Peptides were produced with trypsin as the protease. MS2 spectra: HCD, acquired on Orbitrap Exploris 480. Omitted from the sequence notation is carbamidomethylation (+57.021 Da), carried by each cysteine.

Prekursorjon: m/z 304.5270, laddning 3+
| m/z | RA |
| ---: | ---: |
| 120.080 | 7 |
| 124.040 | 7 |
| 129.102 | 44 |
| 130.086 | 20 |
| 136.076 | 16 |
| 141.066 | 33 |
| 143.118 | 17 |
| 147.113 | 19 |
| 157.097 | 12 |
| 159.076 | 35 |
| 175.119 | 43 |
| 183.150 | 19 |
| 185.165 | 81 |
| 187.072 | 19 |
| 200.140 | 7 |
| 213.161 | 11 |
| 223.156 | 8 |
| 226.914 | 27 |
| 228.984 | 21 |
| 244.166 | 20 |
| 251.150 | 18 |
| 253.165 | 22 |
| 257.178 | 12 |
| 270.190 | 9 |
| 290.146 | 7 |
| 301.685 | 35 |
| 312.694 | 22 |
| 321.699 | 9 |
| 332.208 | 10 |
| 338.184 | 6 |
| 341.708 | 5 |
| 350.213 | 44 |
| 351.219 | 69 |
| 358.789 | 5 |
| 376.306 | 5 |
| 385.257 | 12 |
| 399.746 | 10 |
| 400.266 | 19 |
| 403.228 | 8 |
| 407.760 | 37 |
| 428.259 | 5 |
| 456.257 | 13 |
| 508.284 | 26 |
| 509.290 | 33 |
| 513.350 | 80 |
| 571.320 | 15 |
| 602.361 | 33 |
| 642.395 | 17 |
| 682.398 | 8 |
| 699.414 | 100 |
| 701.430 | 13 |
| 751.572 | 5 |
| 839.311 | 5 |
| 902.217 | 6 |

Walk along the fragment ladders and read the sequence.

Precursor m/z = 304.5270, charge = 3+, neutral mass = 910.559 Da.

y fragments, read from the C-terminus, starting with one water and one proton (19.018):
y1 147.113: +128.095 = K
y2 244.166: +97.053 = P
y3 400.266: +156.100 = R
y4 513.350: +113.084 = L/I
y5 642.395: +129.045 = E
y6 699.414: +57.019 = G
Last y ion to whole peptide (MH+): 212.15 = a mass that would fit L/I + V

Combined: {212.15}GELRPK. These steps give only the mass of each gap. L is written for L/I.

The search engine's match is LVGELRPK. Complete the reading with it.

Gap 212.15 -> LV (212.152)
Whole peptide: calculated 910.560 Da, measured 910.559.

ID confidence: near certain
Annotation: 129.102 -> y1-H2O; 130.086 -> y1-NH3; 147.113 -> y1; 185.165 -> a2; 213.161 -> b2; 244.166 -> y2; 257.178 -> y4^2+; 312.694 -> y5-H2O^2+; 321.699 -> y5^2+; 350.213 -> y6^2+; 399.746 -> y7^2+; 400.266 -> y3; 456.257 -> internal-GELR; 513.350 -> y4; 642.395 -> y5; 682.398 -> y6-NH3; 699.414 -> y6